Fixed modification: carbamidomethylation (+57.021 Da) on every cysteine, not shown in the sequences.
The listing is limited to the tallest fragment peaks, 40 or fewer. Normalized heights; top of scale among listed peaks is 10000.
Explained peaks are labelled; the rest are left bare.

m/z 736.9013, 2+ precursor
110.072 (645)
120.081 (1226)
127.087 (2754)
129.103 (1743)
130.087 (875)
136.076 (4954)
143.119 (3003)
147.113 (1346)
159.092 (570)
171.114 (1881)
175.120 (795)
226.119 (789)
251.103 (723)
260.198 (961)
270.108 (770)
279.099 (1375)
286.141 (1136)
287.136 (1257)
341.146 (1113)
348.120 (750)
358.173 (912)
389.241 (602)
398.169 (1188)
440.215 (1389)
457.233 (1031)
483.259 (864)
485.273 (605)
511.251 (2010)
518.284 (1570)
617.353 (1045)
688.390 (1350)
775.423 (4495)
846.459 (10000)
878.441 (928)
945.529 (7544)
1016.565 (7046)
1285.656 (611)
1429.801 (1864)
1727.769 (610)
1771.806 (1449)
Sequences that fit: no confident match

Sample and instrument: The biological source of the sample is Enterobacter cloacae. Conditions of this sample: strain: ATCC 23355; material: cell lysate; extract: streptavidin enrichment of click-labelled proteins. Protein digestion was performed with trypsin. Run on Q Exactive Plus. The peak lists were processed by MaxQuant, which moves fragments of known charge to their 1+ m/z.